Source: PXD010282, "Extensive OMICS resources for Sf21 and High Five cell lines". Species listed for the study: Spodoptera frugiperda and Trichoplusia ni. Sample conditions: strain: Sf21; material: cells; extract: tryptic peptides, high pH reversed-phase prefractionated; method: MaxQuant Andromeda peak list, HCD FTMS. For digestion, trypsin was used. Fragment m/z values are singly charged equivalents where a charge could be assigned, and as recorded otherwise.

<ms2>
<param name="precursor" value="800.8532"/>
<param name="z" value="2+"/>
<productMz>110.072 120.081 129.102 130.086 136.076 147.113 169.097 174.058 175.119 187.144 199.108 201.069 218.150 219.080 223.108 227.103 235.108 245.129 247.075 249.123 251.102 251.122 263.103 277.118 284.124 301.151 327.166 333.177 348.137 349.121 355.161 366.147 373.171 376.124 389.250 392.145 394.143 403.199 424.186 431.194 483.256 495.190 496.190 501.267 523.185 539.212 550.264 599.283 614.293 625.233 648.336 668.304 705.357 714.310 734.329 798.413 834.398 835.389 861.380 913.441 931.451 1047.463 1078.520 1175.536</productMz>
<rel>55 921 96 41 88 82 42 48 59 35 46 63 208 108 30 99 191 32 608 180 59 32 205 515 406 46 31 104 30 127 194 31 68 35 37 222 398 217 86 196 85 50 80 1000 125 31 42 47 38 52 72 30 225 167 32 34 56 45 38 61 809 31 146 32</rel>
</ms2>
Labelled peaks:
* 120.081 = Imm-F
* 129.102 = y1-H2O+
* 130.086 = y1-NH3+
* 147.113 = y1+
* 169.097 = PA internal
* 199.108 = PE-CO internal
* 218.150 = y2+
* 219.080 = a2+
* 227.103 = PE internal
* 235.108 = DF-CO internal
* 245.129 = FP internal
* 247.075 = b2+
* 249.123 = FE-CO internal
* 263.103 = DF internal
* 277.118 = FE internal
* 284.124 = PEG internal
* 333.177 = y3+
* 355.161 = PADA internal
* 366.147 = a3+
* 392.145 = DFE internal
* 394.143 = b3+
* 424.186 = FEF internal
* 431.194 = FPEG internal
* 483.256 = y5-H2O+
* 495.190 = a4+
* 501.267 = y5+
* 523.185 = b4+
* 539.212 = DFEF internal
* 599.283 = PEGFPA internal
* 648.336 = y6+
* 705.357 = y7+
* 834.398 = y8+
* 913.441 = y9-H2O+
* 931.451 = y9+
* 1078.520 = y10+
Match: MDFEFPEGFPADAK
Confidence in the match: 99%
Mods: none
Molecular formula: C74H101N15O23S
Mass error: +0.2 ppm
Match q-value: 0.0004
Precursor neutral mass: 1599.692 Da
Order not fixed by the main ion series: M1-D2, P10-A11